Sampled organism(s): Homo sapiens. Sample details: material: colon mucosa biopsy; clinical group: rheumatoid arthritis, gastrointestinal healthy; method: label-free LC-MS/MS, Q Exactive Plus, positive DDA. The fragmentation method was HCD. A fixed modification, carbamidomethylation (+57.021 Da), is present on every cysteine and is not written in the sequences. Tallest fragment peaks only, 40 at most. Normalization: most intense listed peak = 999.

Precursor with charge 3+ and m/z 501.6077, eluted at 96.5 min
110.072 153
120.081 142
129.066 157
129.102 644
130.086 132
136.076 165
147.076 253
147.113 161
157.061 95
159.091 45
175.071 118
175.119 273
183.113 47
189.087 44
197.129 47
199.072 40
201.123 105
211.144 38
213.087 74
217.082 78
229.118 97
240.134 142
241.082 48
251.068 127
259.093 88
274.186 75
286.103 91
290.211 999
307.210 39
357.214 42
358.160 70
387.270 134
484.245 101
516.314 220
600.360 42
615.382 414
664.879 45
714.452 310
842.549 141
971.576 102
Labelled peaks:
615.38 y5
714.45 y6
175.12 y1
147.08 a2
516.31 y4
842.55 y7
387.27 y3
175.07 b2
971.58 y8
157.06 b2-H2O
286.10 b3-H2O
274.19 y2
358.16 int EEV
664.88 y11++
600.36 y10++
357.21 int VEK
Likeliest peptide: SSEEVEKVVEIVR
Estimated probability: 99%
Close rivals: none found
Molecular formula: C64H111N17O24
Precursor mass error: +1.7 ppm
Bonds covered: 10 of 12
Protein: D-beta-hydroxybutyrate dehydrogenase, mitochondrial (BDH1, Q02338)
Position in protein: 116-128
Species: Homo sapiens
Precursor neutral mass: 1501.801 Da